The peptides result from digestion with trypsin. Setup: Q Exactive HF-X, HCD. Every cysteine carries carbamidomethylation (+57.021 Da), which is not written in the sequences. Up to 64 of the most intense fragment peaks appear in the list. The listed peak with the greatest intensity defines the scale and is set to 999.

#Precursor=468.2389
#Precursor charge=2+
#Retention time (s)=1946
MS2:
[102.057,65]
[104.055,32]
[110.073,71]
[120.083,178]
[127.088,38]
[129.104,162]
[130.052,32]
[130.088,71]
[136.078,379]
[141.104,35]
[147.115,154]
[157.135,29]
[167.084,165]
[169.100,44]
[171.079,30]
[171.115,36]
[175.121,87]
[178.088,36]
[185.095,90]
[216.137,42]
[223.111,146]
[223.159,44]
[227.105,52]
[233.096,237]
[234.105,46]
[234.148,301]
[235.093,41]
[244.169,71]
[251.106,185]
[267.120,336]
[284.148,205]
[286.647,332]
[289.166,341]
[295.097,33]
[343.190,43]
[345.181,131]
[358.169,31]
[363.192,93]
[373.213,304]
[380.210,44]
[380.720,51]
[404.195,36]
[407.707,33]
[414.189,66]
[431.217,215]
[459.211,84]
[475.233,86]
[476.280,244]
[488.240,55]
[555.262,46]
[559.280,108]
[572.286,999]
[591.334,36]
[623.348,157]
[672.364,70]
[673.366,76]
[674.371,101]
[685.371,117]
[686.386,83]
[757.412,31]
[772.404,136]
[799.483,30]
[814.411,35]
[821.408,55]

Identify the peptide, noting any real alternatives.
{"YSLPADNR": 0.99}

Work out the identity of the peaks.
175.121 y1, 289.166 y2, 404.195 y3, 475.233 y4, 572.286 y5, 286.647 y5(2+), 685.371 y6, 343.190 y6(2+), 772.404 y7, 251.106 b2, 555.262 y5-NH3, 233.096 b2-H2O, 223.111 a2, 141.104 PA-CO internal, 169.100 PA internal, 136.078 immonium Y

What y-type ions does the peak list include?
y1, y2, y3, y4, y5, y6 and y7.

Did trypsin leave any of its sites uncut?
It has none.

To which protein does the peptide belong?
Arginine repressor (argR, A0A1D2LVQ4, Brochothrix thermosphacta), residues 62 to 69.

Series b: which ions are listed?
b2.